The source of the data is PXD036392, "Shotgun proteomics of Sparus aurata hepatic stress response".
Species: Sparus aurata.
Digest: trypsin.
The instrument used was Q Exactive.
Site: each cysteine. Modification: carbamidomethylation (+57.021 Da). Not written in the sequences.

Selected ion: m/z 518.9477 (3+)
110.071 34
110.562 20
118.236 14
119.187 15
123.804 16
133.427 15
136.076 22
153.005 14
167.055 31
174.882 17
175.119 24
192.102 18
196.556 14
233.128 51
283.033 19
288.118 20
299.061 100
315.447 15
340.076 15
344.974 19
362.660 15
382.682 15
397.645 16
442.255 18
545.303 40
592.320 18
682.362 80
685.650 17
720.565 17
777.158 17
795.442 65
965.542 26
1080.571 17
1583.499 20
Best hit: LPYTDAVIHEIQR (very high)
Modifications: none
Theoretical neutral mass: 1553.8202 Da
Bond coverage: 6 of 12
Residues the ladder does not order: L1-T4, A6-V7, E10-Q12
Identified fragments:
110.071 34 H immonium
110.562 20 ?
118.236 14 ?
119.187 15 ?
123.804 16 ?
133.427 15 ?
136.076 22 Y immonium
153.005 14 ?
167.055 31 ?
174.882 17 ?
175.119 24 y1
192.102 18 ?
196.556 14 ?
233.128 51 ?
283.033 19 ?
288.118 20 internal TDA
299.061 100 ?
315.447 15 ?
340.076 15 ?
344.974 19 ?
362.660 15 ?
382.682 15 ?
397.645 16 ?
442.255 18 ?
545.303 40 y4
592.320 18 ?
682.362 80 y5
685.650 17 ?
720.565 17 ?
777.158 17 ?
795.442 65 y6
965.542 26 y8
1080.571 17 y9
1583.499 20 ?